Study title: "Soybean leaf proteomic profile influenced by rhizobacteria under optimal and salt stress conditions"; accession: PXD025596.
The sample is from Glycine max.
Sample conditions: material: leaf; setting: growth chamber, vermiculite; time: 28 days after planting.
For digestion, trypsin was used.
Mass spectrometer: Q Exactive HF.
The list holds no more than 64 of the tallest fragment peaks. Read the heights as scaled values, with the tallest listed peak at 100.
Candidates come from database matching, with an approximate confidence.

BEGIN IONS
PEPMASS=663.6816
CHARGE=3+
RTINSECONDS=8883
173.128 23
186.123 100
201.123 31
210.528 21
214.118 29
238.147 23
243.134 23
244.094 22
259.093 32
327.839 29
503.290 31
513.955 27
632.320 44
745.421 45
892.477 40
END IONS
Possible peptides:
1. NVEEAIEALQFLENEIK, probability 0.90
Modified residues: none
Chemical formula: C88H141N21O31
Precursor error: +6.4 ppm
Share of listed intensity explained: 70%
Cleavages seen: 5 of 16
Precursor neutral mass: 1988.023 Da
Identified fragments: 186.123 is a_2, 214.118 is b_2, 243.134 is int. IE, 244.094 is int. EN, 259.093 is int. EE, 503.290 is y_4, 632.320 is y_5, 745.421 is y_6, 892.477 is y_7